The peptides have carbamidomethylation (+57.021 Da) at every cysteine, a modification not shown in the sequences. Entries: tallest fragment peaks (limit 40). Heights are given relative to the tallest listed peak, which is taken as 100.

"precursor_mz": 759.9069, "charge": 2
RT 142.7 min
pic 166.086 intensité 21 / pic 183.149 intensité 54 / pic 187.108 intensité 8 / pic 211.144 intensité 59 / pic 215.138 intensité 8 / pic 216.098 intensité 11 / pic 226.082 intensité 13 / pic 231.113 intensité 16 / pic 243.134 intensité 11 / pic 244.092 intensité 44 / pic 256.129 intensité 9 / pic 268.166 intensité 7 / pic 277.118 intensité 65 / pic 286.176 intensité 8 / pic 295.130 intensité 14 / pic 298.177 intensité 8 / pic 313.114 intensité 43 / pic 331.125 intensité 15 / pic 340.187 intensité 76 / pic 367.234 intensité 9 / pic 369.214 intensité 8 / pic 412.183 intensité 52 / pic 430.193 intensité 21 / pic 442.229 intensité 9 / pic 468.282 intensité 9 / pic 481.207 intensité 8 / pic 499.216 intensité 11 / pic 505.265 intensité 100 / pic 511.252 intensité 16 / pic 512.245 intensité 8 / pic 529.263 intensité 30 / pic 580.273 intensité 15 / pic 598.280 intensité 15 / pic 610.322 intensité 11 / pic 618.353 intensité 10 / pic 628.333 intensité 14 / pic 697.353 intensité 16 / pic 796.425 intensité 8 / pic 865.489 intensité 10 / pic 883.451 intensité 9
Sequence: NESVVVSVSLPLEF [almost certain]
Mods: none
Calculated monoisotopic mass: 1517.7977 Da
Precursor mass error: +1.0 ppm
Cleavages seen: 9 of 13
Species: Bdellovibrio bacteriovorus
Order not fixed by the main ion series: N1-E2, S7-S9, P11-L12
Peak identities: 166.086 = y1, 183.149 = LP-CO internal, 187.108 = SV internal, 211.144 = LP internal, 215.138 = LE-CO internal, 216.098 = a2, 226.082 = b2-H2O, 243.134 = LE internal, 244.092 = b2, 268.166 = SVV-H2O internal, 277.118 = y2-H2O, 286.176 = SVV internal, 295.130 = y2, 298.177 = SLP internal, 313.114 = b3-H2O, 331.125 = b3, 340.187 = PLE internal, 412.183 = b4-H2O, 430.193 = b4, 505.265 = y4, 511.252 = b5-H2O, 529.263 = b5, 610.322 = b6-H2O, 618.353 = y5, 628.333 = b6, 697.353 = b7-H2O, 796.425 = b8-H2O, 883.451 = b9-H2O

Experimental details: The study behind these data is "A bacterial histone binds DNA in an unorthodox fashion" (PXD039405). For digestion, trypsin was used. Fragmentation was done with HCD.